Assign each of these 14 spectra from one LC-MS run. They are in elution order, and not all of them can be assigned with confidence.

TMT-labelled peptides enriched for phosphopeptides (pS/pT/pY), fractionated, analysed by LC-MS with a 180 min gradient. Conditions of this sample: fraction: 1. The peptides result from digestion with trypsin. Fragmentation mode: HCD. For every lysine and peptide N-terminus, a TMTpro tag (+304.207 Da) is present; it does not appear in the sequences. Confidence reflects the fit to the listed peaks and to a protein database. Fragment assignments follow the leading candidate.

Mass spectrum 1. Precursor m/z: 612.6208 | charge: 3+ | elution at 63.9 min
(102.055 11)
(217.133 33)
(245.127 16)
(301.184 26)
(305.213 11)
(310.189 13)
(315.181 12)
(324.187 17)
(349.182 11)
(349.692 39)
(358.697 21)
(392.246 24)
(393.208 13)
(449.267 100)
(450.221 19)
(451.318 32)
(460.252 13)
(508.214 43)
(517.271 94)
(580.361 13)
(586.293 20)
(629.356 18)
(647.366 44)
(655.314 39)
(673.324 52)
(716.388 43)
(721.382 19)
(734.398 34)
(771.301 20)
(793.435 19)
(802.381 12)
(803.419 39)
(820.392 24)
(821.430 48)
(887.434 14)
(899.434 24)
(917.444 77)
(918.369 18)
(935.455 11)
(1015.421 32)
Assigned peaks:
349.182,y3 +SSR
517.271,y5 +PA
771.301,y7 +SS[Phospho]
918.369,y8 +F
1015.421,y9 +P
508.214,y9(2+)
392.246,b1 +S
449.267,b2 +G
647.366,b4 +PT
734.398,b5 +S
821.430,b6 +S
586.293,y6-98
673.324,y7-98
820.392,y8-98
917.444,y9-98
629.356,b4-18
716.388,b5-18
803.419,b6-18
793.435,a6
217.133,internal PF-28
245.127,internal PF
305.213,tag ion
Peptide: SGPTSSPFSS[Phospho]PASSR - 98%
Mods: phosphorylation on S10 | Calculated monoisotopic mass: 1834.8423 Da | Intensity explained: 70% | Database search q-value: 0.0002 | Neutral mass: 1834.841 Da

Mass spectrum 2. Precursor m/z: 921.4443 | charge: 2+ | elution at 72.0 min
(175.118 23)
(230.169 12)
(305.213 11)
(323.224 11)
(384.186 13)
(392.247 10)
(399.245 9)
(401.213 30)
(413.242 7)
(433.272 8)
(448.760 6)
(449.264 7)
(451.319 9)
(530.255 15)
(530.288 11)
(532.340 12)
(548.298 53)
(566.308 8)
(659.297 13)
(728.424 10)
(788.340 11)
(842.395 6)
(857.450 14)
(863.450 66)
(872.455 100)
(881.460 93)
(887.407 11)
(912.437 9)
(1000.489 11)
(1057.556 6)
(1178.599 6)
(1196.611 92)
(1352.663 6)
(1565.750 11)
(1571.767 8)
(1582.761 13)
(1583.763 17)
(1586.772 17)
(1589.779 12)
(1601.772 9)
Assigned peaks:
175.118,y1 +R
401.213,y3 +PE
530.255,y4 +E
659.297,y5 +E
788.340,y6 +E
887.407,y7 +V
1000.489,y8 +L
1196.611,y10 +PV
392.247,b1 +S
842.395,b5
384.186,y3-17
1178.599,y10-18
1352.663,y12-98
548.298,b3-98
872.455,precursor-98(2+)
912.437,precursor-18(2+)
305.213,tag ion
Peptide: SSS[Phospho]PVLVEEEPER - 90%; alternatively SS[Phospho]SPVLVEEEPER - 5%
The peaks do not settle the modification site.
Mods: phosphorylation on S3 | Calculated monoisotopic mass: 1840.8780 Da | Intensity explained: 53% | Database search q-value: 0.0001 | Neutral mass: 1840.874 Da

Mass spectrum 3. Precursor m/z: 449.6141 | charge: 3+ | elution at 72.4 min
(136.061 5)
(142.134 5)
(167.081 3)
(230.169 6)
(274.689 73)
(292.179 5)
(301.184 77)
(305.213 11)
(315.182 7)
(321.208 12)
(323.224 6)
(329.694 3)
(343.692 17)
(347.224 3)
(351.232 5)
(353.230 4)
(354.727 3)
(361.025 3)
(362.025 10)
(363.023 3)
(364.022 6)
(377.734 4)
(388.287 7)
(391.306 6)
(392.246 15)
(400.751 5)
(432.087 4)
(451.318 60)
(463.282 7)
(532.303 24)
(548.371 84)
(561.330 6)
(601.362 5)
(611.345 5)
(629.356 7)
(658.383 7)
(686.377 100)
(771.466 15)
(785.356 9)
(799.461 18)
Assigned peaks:
451.318,y1 +K
548.371,y2 +P
274.689,y2(2+)
392.246,b1 +S
463.282,b2 +A
532.303,b3 +S[Dehydrated]
629.356,b4 +P
686.377,b5 +G
799.461,b6 +L
351.232,y4-17(2+)
611.345,b4-18
601.362,a4
658.383,a5
771.466,a6
167.081,internal S[Dehydrated]P
305.213,tag ion
Peptide: SAS[Dehydrated]PGLPK - 90%
Mods: dehydration on S3 | Calculated monoisotopic mass: 1345.8215 Da | Intensity explained: 67% | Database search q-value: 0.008 | Neutral mass: 1345.820 Da

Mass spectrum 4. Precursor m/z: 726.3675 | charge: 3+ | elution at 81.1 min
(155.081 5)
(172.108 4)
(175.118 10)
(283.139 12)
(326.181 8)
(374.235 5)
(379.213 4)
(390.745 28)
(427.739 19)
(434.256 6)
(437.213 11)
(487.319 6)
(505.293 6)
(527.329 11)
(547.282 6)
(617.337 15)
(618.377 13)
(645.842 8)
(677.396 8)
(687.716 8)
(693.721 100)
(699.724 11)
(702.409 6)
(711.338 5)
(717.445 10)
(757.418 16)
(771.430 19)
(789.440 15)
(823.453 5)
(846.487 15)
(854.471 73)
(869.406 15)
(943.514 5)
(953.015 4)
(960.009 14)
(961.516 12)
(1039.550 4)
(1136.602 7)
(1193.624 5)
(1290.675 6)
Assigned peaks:
175.118,y1 +R
547.282,y5
757.418,y7 +PL
379.213,y7(2+)
854.471,y8 +P
427.739,y8(2+)
1039.550,y10 +GQ
1136.602,y11 +P
1193.624,y12 +G
1290.675,y13 +P
645.842,y13(2+)
487.319,b2-98
711.338,b4-18
702.409,b5-98
789.440,b6-98
869.406,b6-18
943.514,b8-98
155.081,internal PG
283.139,internal PGQ
437.213,internal PGPGQ
Peptide: S[Phospho]IGSASPGPGQPPLSSPTR - 65%; alternatively S[Phospho]LGSASPGPGQPPLSSPTR - 30%
The sequence fits with Ile and with Leu.
Neutral mass: 2176.081 Da

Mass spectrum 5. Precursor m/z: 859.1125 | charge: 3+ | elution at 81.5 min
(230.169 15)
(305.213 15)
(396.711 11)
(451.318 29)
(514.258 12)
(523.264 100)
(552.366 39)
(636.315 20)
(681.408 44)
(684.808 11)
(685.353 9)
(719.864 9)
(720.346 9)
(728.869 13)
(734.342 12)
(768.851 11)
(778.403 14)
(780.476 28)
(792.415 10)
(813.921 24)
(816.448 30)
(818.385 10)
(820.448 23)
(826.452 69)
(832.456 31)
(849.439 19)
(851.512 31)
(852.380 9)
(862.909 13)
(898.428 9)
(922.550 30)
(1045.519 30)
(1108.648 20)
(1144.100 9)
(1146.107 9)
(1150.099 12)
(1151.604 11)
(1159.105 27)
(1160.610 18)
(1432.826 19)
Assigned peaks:
451.318,y1 +K
552.366,y2 +T
681.408,y3 +E
780.476,y4 +V
851.512,y5 +A
922.550,y6 +A
1108.648,y8 +SV
1432.826,y11 +PQV
636.315,b3 +SED
792.415,b4 +R
396.711,b4(2+)
684.808,b9(2+)
734.342,b10(2+) +V
862.909,b13(2+) +SVA
898.428,b14(2+) +A
1045.519,b7-98
523.264,b7-98(2+)
685.353,b10-98(2+)
728.869,b11-98(2+)
768.851,b11-18(2+)
778.403,b12-98(2+)
818.385,b12-18(2+)
813.921,b13-98(2+)
849.439,b14-98(2+)
826.452,precursor-98(3+)
305.213,tag ion
Peptide: SEDRPSS[Phospho]PQVSVAAVETK - 90%; alternatively SEDRPS[Phospho]SPQVSVAAVETK - 10%
The peaks do not settle the modification site.
Mods: phosphorylation on S7 | Calculated monoisotopic mass: 2574.3188 Da | Intensity explained: 74% | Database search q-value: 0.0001 | Neutral mass: 2574.316 Da

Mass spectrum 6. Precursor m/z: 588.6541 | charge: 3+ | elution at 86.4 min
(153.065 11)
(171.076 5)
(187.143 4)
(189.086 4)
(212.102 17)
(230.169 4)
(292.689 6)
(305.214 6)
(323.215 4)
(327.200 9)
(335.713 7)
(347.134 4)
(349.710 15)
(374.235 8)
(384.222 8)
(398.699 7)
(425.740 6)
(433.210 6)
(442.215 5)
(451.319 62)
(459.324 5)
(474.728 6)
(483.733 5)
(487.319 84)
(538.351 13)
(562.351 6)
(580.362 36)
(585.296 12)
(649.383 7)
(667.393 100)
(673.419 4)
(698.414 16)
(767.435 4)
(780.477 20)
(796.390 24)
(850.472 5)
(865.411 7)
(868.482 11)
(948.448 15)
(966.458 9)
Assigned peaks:
451.319,y1 +K
580.362,y2 +E
667.393,y3 +S
780.477,y4 +L
585.296,b2 +S[Phospho]L
796.390,b4 +PN
562.351,y2-18
649.383,y3-18
487.319,b2-98
698.414,b4-98
865.411,b5-18
966.458,b6-18
171.076,internal ST-18
189.086,internal ST
212.102,internal PN
305.214,tag ion
Peptide: S[Phospho]LPNSTLSEK - 99%
Mods: phosphorylation on S1 | Calculated monoisotopic mass: 1762.9363 Da | Intensity explained: 71% | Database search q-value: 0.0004 | Neutral mass: 1762.940 Da

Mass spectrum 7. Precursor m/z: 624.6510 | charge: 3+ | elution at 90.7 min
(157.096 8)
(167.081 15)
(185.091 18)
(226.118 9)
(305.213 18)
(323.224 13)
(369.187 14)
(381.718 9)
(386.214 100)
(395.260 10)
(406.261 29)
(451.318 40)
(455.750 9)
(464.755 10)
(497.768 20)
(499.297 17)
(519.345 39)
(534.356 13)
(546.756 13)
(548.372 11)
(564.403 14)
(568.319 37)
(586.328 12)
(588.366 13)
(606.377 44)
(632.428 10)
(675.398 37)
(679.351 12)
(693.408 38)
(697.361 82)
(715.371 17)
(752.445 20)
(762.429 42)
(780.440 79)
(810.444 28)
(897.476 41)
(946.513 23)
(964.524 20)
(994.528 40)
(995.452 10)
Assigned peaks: nothing assigned
Peptide: unassigned
Neutral mass: 1870.931 Da

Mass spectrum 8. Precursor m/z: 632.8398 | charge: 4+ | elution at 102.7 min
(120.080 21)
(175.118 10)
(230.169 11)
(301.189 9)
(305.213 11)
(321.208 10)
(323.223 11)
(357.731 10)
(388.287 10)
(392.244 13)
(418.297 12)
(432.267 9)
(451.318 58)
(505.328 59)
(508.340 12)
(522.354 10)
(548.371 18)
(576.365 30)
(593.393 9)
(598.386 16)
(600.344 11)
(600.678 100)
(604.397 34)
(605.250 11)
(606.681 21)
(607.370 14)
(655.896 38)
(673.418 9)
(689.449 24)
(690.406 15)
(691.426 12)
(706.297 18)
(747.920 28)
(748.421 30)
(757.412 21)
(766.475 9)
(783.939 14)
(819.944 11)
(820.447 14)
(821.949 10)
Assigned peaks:
451.318,y1 +K
598.386,y2 +F
766.475,y4 +PA
432.267,y5(2+) +P
607.370,y8(2+) +PRP
655.896,y9(2+) +P
392.244,b1 +S
505.328,b2 +L
604.397,b3 +V
691.426,b4 +S
690.406,y10-98(2+)
747.920,y11-98(2+)
673.418,b4-18
120.080,F immonium
305.213,tag ion
748.421,y11-98(2+)+i
Peptide: SLVSSSADS[Phospho]PPRPPPAFK - 98%
Mods: phosphorylation on S9 | Calculated monoisotopic mass: 2527.3333 Da | Intensity explained: 47% | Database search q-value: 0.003 | Neutral mass: 2527.330 Da

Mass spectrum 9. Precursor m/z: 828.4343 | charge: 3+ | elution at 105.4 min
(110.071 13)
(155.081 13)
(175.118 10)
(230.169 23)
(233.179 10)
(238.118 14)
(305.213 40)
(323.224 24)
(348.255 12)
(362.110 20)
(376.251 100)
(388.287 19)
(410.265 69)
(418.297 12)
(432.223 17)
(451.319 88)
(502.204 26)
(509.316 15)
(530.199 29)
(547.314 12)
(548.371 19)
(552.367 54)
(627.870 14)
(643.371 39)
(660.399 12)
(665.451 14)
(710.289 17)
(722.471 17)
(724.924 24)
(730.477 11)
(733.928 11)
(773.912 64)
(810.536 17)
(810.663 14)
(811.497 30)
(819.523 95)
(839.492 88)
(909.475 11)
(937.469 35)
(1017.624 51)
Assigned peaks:
451.319,y1 +K
552.367,y2 +T
665.451,y3 +L
722.471,y4 +G
819.523,y5 +P
410.265,y5(2+)
1017.624,y7 +PT
509.316,y7(2+)
773.912,y12(2+)
376.251,b1 +A
937.469,b6
627.870,y10-98(2+)
724.924,y12-98(2+)
643.371,b4-98
839.492,b6-98
348.255,a1
909.475,a6
155.081,internal PG
362.110,internal PPS[Phospho]
530.199,internal PPS[Phospho]PA
305.213,tag ion
Peptide: APST[Phospho]PVPPS[Phospho]PAPTPGLTK - 80%; alternatively APS[Phospho]TPVPPS[Phospho]PAPTPGLTK - 15%
The peaks do not settle the modification site.
Neutral mass: 2482.281 Da

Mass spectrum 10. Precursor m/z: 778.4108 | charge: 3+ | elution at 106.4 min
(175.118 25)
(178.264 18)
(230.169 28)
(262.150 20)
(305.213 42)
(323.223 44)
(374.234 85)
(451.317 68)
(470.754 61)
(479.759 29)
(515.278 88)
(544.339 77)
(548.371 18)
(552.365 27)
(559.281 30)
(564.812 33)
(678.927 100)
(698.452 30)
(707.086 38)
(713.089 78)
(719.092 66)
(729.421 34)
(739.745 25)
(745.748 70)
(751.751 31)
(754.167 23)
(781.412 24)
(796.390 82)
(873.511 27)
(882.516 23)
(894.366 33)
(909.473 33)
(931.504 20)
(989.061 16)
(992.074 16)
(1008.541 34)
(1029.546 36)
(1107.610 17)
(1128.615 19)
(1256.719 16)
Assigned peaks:
175.118,y1 +R
262.150,y2 +S
559.281,y5 +PAE
894.366,y8 +PAS[Phospho]
796.390,y15(2+)
544.339,b3 +PAA
1029.546,b8
1128.615,b9 +V
909.473,y9-98
1008.541,y10-98
1107.610,y11-98
745.748,precursor-98(3+)
305.213,tag ion
Peptide: PAAPTSEAVVVLPAS[Phospho]PAESR - 90%
Mods: phosphorylation on S15 | Calculated monoisotopic mass: 2332.2000 Da | Intensity explained: 33% | Neutral mass: 2332.211 Da

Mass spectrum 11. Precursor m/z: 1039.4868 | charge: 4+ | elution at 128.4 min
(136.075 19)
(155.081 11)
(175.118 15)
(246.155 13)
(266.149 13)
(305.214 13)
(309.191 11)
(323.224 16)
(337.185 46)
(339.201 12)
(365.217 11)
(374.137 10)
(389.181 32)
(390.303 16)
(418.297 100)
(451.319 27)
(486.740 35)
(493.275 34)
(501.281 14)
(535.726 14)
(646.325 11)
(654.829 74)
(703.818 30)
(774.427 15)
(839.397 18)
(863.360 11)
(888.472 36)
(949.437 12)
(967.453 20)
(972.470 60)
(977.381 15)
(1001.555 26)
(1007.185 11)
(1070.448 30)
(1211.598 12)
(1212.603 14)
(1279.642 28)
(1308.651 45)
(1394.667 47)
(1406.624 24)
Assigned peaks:
175.118,y1 +R
246.155,y2 +A
1070.448,y10
535.726,y10(2+)
1406.624,y14
703.818,y14(2+)
418.297,b1 +L
774.427,b5
888.472,b6 +N
1001.555,b7 +L
1279.642,b9 +YD
1394.667,b10 +D
972.470,y10-98
486.740,y10-98(2+)
1211.598,y13-98
1308.651,y14-98
654.829,y14-98(2+)
390.303,a1
155.081,internal PG
266.149,internal PPA
337.185,internal PPAA
339.201,internal PLQ
365.217,internal PGPL
374.137,internal PEM[Oxidation]
389.181,internal PYQ
493.275,internal PGPLQ
136.075,Y immonium
305.214,tag ion
1212.603,y13-98+i
Peptide: LPGSDNLYDDPYQPEM[Oxidation]TPGPLQPPAAPPTSTSSS[Phospho]AR - 25%; alternatively LPGSDNLYDDPYQPEM[Oxidation]TPGPLQPPAAPPTS[Phospho]TSSSAR - 15%; alternatively LPGSDNLYDDPYQPEM[Oxidation]TPGPLQPPAAPPTSTS[Phospho]SSAR - 15%; alternatively LPGSDNLYDDPYQPEM[Oxidation]TPGPLQPPAAPPTSTSS[Phospho]SAR - 15%; alternatively something else - 30%
The peaks do not settle the modification site.
Neutral mass: 4153.918 Da

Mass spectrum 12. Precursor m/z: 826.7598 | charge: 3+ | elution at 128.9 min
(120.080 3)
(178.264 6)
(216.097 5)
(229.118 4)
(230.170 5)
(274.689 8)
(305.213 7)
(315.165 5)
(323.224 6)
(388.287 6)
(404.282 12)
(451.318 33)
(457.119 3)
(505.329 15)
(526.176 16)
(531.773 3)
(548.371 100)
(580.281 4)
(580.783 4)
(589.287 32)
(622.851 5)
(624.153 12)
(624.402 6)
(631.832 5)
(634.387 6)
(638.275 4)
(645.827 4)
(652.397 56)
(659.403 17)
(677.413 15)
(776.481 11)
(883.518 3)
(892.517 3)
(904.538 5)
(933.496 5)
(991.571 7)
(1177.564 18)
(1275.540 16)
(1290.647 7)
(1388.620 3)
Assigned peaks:
451.318,y1 +K
548.371,y2 +P
274.689,y2(2+)
677.413,y3 +E
776.481,y4 +V
904.538,y6 +GA
991.571,y7 +S
404.282,b1 +V
505.329,b2 +T
652.397,b3 +F
1275.540,b8
1388.620,b9 +I
659.403,y3-18
634.387,b3-18
933.496,b6-98
1177.564,b8-98
1290.647,b9-98
624.402,a3
216.097,internal SGA
229.118,internal DI
315.165,internal VSGA
624.153,internal PS[Phospho]DED
120.080,F immonium
305.213,tag ion
Peptide: VTFPS[Phospho]DEDIVSGAVEPK - 95%
Mods: phosphorylation on S5 | Calculated monoisotopic mass: 2477.2588 Da | Intensity explained: 77% | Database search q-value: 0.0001 | Neutral mass: 2477.258 Da

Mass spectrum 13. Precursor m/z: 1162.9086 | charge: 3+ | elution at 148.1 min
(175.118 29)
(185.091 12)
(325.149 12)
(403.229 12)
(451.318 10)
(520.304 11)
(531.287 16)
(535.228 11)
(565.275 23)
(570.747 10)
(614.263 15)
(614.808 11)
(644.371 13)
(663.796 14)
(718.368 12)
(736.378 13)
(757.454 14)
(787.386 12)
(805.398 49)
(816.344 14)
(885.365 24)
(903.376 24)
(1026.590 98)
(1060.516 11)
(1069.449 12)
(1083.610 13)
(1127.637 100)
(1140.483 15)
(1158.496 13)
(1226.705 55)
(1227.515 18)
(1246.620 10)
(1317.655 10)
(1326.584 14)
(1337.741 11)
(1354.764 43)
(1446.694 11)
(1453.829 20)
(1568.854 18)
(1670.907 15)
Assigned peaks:
175.118,y1 +R
403.229,y3 +LD
531.287,y4 +Q
644.371,y5 +L
757.454,y6 +L
1026.590,y9 +PTA
1127.637,y10 +T
1226.705,y11 +V
1354.764,y12 +Q
1453.829,y13 +V
1568.854,y14 +D
520.304,b3 +GSA
816.344,b5 +S[Phospho]E
903.376,b6 +S
1158.496,b9 +PSA
1337.741,y12-17
718.368,b5-98
805.398,b6-98
885.365,b6-18
1069.449,b8-18
1060.516,b9-98
1140.483,b9-18
1227.515,b10-18
1246.620,b11-98
1326.584,b11-18
1317.655,b12-98
1446.694,b13-98
185.091,internal SP
Peptide: GSAS[Phospho]ESPSASVAEATTTDVQVTPTALLQLDR - 60%; alternatively GSASES[Phospho]PSASVAEATTTDVQVTPTALLQLDR - 35%
The peaks do not settle the modification site.
Neutral mass: 3485.704 Da

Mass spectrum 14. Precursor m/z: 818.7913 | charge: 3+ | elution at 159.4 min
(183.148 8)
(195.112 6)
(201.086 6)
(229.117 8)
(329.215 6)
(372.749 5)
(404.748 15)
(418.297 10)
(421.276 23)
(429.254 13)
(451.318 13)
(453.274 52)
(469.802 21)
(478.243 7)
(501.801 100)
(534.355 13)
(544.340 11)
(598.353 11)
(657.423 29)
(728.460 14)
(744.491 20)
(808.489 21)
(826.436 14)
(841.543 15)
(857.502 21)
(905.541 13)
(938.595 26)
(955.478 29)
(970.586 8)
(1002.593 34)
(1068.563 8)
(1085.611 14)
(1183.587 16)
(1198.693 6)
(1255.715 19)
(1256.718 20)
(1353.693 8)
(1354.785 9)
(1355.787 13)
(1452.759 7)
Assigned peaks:
451.318,y1 +K
598.353,y2 +M[Oxidation]
808.489,y4 +PI
404.748,y4(2+)
905.541,y5 +P
453.274,y5(2+)
1002.593,y6 +P
501.801,y6(2+)
418.297,b1 +L
826.436,b5
955.478,b6 +E
1068.563,b7 +I
1183.587,b8 +D
1353.693,b10 +LG
1452.759,b11 +V
534.355,y2-64
744.491,y4-64
372.749,y4-64(2+)
841.543,y5-64
421.276,y5-64(2+)
938.595,y6-64
469.802,y6-64(2+)
544.340,b3-98
657.423,b4-98
728.460,b5-98
857.502,b6-98
970.586,b7-98
1085.611,b8-98
1198.693,b9-98
1255.715,b10-98
1354.785,b11-98
195.112,internal PP
201.086,internal AE
229.117,internal ID
1256.718,b10-98+i
1355.787,b11-98+i
Peptide: LGS[Phospho]IAEIDLGVPPPIM[Oxidation]K - 98%
Mods: phosphorylation on S3 and oxidation on M16 | Calculated monoisotopic mass: 2453.3502 Da | Intensity explained: 95% | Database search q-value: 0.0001 | Neutral mass: 2453.352 Da